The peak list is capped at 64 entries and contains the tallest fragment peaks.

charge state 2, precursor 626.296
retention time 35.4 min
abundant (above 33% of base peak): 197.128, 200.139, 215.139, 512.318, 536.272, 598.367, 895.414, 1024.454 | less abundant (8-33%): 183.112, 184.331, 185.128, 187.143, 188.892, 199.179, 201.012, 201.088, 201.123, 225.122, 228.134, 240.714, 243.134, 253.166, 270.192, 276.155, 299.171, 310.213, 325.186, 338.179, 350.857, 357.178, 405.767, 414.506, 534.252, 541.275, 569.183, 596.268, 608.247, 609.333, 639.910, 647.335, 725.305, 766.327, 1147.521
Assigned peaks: a2 at 200.14; b2 at 228.13; y2 at 338.18; b3 at 357.18; y4 at 596.27; y5 at 725.31; y7 at 895.41; y8 at 1024.45
Putative peptide: NLEGLEEEYR (99%)
Modifications: none
Molecular formula: C53H82N14O21
Calculated mass: 1250.5779 Da
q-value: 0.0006
Residues whose order the peaks leave open: N1-L2, G4-L5, Y9-R10

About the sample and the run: Taxon: Chlorobaculum tepidum TLS. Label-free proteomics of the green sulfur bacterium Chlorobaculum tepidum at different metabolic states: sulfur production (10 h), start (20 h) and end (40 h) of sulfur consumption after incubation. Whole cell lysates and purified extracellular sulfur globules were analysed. Conditions of this sample: material: extracellular sulfur globules; time: 40 hours post incubation. Peptides were produced with trypsin as the protease. Method used for fragmentation: HCD.